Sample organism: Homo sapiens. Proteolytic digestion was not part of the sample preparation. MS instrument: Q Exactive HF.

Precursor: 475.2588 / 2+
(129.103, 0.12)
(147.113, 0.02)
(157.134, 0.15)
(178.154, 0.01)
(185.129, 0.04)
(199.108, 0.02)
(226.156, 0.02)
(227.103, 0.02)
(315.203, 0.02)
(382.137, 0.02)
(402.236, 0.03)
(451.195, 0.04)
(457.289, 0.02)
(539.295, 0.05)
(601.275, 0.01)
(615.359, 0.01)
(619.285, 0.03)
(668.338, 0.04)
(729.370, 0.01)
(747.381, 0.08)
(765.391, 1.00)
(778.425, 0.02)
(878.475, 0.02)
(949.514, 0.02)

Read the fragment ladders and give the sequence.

From precursor m/z 475.2588 and charge 2+, the neutral mass comes to 948.503 Da.

Take water plus a proton (19.018) as the start and read the y series from the C-terminus:
y1 147.113: +128.095 = K
y3 315.203: +168.090 = maybe A + P; order not shown
y4 402.236: +87.033 = S
y5 539.295: +137.059 = H
y6 668.338: +129.043 = E
y7 765.391: +97.053 = P
y8 878.475: +113.084 = L/I
Subtract the last y ion from the whole peptide (MH+): 71.04 = A

Together the steps give ALPEHS<gap 168.090>K, with each open stretch written as its mass. Mass does not tell L from I, so L stands for either.

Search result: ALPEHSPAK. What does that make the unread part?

Gap 168.090 -> PA (168.090)
Calculated mass 948.503 Da; observed 948.503 Da.

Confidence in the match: 99%
Explained peaks: 147.113 -> y1, 315.203 -> y3, 402.236 -> y4, 539.295 -> y5, 668.338 -> y6, 765.391 -> y7, 878.475 -> y8, 185.129 -> b2, 129.103 -> y1-H2O, 747.381 -> y7-H2O, 157.134 -> a2, 949.514 -> precursor, 199.108 -> int. PE-CO, 227.103 -> int. PE, 451.195 -> int. PEHS, 619.285 -> int. PEHSPA